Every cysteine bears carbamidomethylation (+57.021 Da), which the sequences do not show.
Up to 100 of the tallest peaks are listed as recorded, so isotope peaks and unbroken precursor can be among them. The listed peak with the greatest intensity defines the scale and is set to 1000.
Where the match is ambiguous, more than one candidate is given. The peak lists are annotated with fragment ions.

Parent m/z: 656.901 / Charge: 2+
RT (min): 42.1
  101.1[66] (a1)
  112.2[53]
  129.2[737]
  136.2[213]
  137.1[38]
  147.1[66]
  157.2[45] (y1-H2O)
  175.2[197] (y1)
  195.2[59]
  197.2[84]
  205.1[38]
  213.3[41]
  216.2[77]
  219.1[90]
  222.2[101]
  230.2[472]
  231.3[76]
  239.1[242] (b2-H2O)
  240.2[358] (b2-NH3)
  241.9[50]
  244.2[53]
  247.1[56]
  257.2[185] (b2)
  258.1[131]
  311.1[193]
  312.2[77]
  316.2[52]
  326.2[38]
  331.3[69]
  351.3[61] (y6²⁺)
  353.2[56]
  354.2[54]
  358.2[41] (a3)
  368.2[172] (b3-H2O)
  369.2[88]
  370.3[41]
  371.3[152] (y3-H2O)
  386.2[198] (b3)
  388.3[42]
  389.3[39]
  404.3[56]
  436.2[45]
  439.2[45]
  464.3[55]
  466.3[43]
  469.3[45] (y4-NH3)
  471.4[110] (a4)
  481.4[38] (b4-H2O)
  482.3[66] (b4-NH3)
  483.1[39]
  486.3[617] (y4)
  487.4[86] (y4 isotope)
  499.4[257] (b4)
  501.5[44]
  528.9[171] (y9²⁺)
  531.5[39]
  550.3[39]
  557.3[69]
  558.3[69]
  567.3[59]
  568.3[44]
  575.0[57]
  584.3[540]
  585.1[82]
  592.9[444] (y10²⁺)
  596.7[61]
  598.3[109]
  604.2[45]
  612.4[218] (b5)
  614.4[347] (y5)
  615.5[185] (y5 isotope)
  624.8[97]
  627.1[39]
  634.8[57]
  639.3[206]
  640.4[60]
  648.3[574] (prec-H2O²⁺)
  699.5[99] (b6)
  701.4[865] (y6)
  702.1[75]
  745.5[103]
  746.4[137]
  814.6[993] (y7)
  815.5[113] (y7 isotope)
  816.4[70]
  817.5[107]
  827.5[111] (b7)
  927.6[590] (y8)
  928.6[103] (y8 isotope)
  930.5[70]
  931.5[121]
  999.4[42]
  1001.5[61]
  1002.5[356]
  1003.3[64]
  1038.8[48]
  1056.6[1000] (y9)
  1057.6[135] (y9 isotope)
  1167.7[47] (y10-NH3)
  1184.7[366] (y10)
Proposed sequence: KQEILSKPLTR (almost certain, 99%)
Modifications: none; Theoretical neutral mass: 1311.7874 Da; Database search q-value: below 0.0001; From protein: Putative virion structural protein 8 (SPN3US_0081, G5DEH4); Residues: 645-655; Neutral mass: 1311.787 Da

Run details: The sample under study is from Salmonella phage SPN3US. The protease here was trypsin. Mass spectrometer: Orbitrap Fusion Lumos. Fragment tolerance: 0.5 m/z.